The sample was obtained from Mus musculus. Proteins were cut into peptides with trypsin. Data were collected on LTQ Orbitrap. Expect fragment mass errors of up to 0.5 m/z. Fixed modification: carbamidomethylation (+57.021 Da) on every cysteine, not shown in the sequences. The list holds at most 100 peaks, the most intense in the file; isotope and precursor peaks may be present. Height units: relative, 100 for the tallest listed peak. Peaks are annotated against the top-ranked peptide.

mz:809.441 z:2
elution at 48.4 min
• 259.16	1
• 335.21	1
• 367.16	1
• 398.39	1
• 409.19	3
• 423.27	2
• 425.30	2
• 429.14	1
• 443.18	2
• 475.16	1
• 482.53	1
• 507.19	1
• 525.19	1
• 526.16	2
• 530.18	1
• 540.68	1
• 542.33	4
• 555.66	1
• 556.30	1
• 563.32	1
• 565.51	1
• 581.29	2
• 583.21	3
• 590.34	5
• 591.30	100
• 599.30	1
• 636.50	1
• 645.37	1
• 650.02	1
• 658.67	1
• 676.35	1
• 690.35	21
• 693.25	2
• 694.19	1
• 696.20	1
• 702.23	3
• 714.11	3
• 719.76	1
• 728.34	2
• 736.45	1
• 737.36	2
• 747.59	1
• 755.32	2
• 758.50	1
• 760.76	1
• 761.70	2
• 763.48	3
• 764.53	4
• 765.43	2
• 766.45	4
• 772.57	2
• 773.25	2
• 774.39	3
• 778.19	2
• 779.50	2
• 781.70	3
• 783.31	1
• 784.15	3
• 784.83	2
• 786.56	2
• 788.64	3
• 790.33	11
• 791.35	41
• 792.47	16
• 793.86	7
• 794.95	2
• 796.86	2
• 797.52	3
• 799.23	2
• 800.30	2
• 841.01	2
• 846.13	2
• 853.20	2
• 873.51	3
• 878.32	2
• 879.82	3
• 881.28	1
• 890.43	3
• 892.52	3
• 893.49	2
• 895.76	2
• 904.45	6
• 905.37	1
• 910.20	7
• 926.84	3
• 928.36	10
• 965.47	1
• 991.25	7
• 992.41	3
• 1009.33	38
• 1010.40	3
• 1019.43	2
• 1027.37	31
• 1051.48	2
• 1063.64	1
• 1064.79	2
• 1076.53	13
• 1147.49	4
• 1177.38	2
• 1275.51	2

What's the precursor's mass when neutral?
Neutral mass: 1616.867 Da; formula: (m/z − 1.00728) × 2.

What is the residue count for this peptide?
Peptide length = 16 residues.

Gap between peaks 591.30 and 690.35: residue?
The observed gap, 99.05, agrees with the residue mass of valine (V), 99.07.

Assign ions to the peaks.
- y4, 423.27
- y6, 591.30
- y7, 690.35
- y8, 791.35
- y9, 904.45
- y10, 1019.43
- y11, 1076.53
- y12, 1147.49
- y13, 1275.51
- b5, 542.33
- b7, 714.11
- b9, 928.36
- b10, 1027.37
- y8-NH3, 774.39
- b6-H2O, 581.29
- b10-H2O, 1009.33
- y8 iso1, 792.47
- y9 iso1, 905.37

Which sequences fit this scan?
{"LTQQAGDLTVPAGGQR(+6.02)": "secure"}

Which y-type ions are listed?
y4, y6, y7, y8, y9, y10, y11, y12 and y13.

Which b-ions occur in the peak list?
b5, b7, b9 and b10.

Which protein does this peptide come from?
Arfaptin-1 (Arfip1, G5E8V9), residues 88 to 103.